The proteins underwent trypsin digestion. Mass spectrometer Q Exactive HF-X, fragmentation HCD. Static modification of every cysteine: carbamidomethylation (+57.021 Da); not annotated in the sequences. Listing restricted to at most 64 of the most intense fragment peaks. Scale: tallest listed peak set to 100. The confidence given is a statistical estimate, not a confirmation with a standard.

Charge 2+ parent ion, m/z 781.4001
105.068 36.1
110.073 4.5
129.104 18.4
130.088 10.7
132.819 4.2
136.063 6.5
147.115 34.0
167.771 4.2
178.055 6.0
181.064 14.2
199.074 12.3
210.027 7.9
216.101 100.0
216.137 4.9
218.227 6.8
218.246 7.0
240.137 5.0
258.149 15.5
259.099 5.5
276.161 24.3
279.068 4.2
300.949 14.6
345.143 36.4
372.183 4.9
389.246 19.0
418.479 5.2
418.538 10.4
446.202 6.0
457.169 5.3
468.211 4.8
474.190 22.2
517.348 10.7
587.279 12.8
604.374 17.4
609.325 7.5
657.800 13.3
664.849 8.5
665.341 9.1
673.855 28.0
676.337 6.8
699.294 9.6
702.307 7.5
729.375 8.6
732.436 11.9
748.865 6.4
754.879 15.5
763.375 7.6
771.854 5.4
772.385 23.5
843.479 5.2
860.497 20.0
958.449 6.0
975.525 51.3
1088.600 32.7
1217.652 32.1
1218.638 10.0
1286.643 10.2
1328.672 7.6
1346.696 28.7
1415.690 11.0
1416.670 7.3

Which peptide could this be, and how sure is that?
#1 SQEELDQQSKLEK (prob. 99%)

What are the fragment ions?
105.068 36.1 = ?
110.073 4.5 = ?
129.104 18.4 = y1-H2O
130.088 10.7 = y1-NH3
132.819 4.2 = ?
136.063 6.5 = ?
147.115 34.0 = y1
167.771 4.2 = ?
178.055 6.0 = ?
181.064 14.2 = ?
199.074 12.3 = b2-NH3
210.027 7.9 = ?
216.101 100.0 = b2
216.137 4.9 = internal-SK
218.227 6.8 = ?
218.246 7.0 = ?
240.137 5.0 = ?
258.149 15.5 = y2-H2O
259.099 5.5 = ?
276.161 24.3 = y2
279.068 4.2 = ?
300.949 14.6 = ?
345.143 36.4 = b3
372.183 4.9 = internal-EEL
389.246 19.0 = y3
418.479 5.2 = ?
418.538 10.4 = ?
446.202 6.0 = ?
457.169 5.3 = b4-NH3
468.211 4.8 = ?
474.190 22.2 = b4
517.348 10.7 = y4
587.279 12.8 = b10^2
604.374 17.4 = y5
609.325 7.5 = y10^2
657.800 13.3 = ?
664.849 8.5 = y11-H2O^2
665.341 9.1 = y11-NH3^2
673.855 28.0 = y11^2
676.337 6.8 = ?
699.294 9.6 = ?
702.307 7.5 = b6
729.375 8.6 = y12-NH3^2
732.436 11.9 = y6
748.865 6.4 = ?
754.879 15.5 = ?
763.375 7.6 = ?
771.854 5.4 = ?
772.385 23.5 = precursor-H2O^2
843.479 5.2 = y7-NH3
860.497 20.0 = y7
958.449 6.0 = ?
975.525 51.3 = y8
1088.600 32.7 = y9
1217.652 32.1 = y10
1218.638 10.0 = ?
1286.643 10.2 = b11
1328.672 7.6 = y11-H2O
1346.696 28.7 = y11
1415.690 11.0 = b12
1416.670 7.3 = ?